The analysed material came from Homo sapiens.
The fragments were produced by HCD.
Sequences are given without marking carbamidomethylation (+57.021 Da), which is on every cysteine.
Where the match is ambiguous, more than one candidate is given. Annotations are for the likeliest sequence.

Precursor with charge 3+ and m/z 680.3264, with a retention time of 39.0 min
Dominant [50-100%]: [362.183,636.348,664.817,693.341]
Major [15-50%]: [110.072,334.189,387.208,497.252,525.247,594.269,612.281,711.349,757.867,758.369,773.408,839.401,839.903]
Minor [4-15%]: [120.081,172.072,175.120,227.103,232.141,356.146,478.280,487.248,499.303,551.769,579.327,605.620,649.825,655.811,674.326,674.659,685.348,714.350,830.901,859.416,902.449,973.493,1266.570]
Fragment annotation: 110.072 imm(H), 120.081 imm(F), 175.120 y1+, 227.103 int. PE, 232.141 y2+, 334.189 a3+, 356.146 int. PEE, 362.183 b3+, 387.208 y7++, 478.280 y4+, 487.248 y9++, 497.252 a4+, 525.247 b4+, 551.769 y10++, 579.327 y5+, 594.269 b5-H2O+, 605.620 y16+++, 612.281 b5+, 636.348 y6+, 655.811 y12-H2O++, 664.817 y12++, 674.326 prec-H2O+++, 674.659 prec-NH3+++, 693.341 b6-H2O+, 711.349 b6+, 714.350 y13++, 757.867 y14++, 758.369 y14++ isotope, 773.408 y7+, 839.401 y15++, 839.903 y15++ isotope, 902.449 y8+, 973.493 y9+, 1266.570 b11+
Interpretation: (-17.03)-QLHYSVPEEAEHGTFVGR, 0.99
Modifications: cyclisation to pyroglutamate on the N-terminus
Theoretical neutral mass: 2037.9545 Da
Matched intensity: 94%
From protein: Protocadherin alpha-9 (PCDHA9, Q9Y5H5)
Organism: Homo sapiens
Observed mass: 2037.957 Da